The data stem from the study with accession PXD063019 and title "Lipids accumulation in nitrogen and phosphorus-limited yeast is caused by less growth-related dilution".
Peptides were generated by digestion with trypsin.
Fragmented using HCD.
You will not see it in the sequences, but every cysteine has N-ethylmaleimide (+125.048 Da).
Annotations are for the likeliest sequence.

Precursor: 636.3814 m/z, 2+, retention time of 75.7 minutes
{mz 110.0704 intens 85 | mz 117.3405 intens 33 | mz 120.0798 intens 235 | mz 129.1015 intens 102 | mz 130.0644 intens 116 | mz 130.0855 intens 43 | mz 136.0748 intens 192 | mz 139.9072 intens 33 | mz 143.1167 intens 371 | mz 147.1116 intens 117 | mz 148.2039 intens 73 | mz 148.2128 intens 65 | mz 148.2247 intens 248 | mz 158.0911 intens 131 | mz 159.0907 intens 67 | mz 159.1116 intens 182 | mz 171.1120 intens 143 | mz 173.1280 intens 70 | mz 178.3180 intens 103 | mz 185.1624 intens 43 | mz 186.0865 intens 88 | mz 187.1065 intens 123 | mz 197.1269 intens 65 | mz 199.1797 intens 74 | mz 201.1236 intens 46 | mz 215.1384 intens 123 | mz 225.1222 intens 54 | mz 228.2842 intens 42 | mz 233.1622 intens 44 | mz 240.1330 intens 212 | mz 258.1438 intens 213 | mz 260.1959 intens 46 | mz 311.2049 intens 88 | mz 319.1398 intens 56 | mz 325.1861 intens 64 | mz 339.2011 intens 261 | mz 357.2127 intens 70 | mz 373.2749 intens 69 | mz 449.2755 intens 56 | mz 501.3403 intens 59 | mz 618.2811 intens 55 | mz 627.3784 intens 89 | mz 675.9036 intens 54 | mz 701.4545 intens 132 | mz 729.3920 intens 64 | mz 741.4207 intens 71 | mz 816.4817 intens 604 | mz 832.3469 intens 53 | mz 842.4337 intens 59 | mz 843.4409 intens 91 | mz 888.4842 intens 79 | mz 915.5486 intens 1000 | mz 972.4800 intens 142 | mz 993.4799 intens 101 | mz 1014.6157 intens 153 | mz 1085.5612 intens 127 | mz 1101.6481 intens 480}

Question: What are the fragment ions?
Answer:
- 147.1116: y1 +K
- 260.1959: y2 +L
- 373.2749: y3 +I
- 501.3403: y4 +Q
- 701.4545: y6 +TV
- 816.4817: y7 +D
- 915.5486: y8 +V
- 1014.6157: y9 +V
- 1101.6481: y10 +S
- 171.1120: b2 +GI
- 258.1438: b3 +S
- 357.2127: b4 +V
- 129.1015: y1-H2O
- 130.0855: y1-NH3
- 449.2755: y8-H2O^2
- 240.1330: b3-H2O
- 339.2011: b4-H2O
- 143.1167: a2
- 627.3784: precursor-H2O^2
- 159.1116: internal SV-CO
- 173.1280: internal IS-CO
- 187.1065: internal SV
- 201.1236: internal IS

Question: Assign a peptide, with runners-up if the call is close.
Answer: GISVVDTVQILK (0.99)

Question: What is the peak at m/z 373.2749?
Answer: At m/z 373.2749: y3, corresponding to the last 3 residues (ILK), charge 1+.

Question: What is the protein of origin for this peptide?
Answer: (2E,6E)-farnesyl diphosphate synthase (FDPS, A0A2Z6EYV1, Rhodotorula toruloides), residues 58 to 69 (not unique: other genes encoding it, 2).

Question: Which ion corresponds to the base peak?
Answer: The ion y8 accounts for m/z 915.5486: the last 8 residues (VDTVQILK), charge 1+.

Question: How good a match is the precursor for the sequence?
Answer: m/z calculated: 636.3821. Resulting error: -1.1 ppm.